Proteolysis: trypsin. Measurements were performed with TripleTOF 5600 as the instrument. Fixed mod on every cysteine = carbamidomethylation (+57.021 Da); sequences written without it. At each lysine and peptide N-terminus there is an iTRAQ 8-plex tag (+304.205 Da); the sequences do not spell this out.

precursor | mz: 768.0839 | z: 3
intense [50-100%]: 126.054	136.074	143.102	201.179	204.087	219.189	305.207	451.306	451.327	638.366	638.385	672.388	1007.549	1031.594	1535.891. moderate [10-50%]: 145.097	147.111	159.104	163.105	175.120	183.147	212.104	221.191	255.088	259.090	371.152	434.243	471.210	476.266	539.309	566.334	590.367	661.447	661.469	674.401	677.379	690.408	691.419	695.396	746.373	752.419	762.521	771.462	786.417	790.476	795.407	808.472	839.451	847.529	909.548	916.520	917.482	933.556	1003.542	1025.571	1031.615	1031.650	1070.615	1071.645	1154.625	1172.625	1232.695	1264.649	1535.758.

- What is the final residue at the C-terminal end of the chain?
  The residue is lysine (K).

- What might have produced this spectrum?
  1) YAVNSVSFVPGDTPLK, 99%

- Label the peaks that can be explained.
  451.327 (y1), 661.447 (y3), 1031.594 (y7), 539.309 (b2), 638.385 (b3), 752.419 (b4), 839.451 (b5), 1025.571 (b7), 1172.625 (b8), 916.520 (y6-H2O), 1007.549 (b7-H2O), 1154.625 (b8-H2O), 371.152 (internal PGDT), 136.074 (immonium Y)

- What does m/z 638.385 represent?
  The identity of the m/z 638.385 peak is b3: the first 3 residues (YAV), charge 1+.

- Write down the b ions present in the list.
  b2, b3, b4, b5, b7 and b8.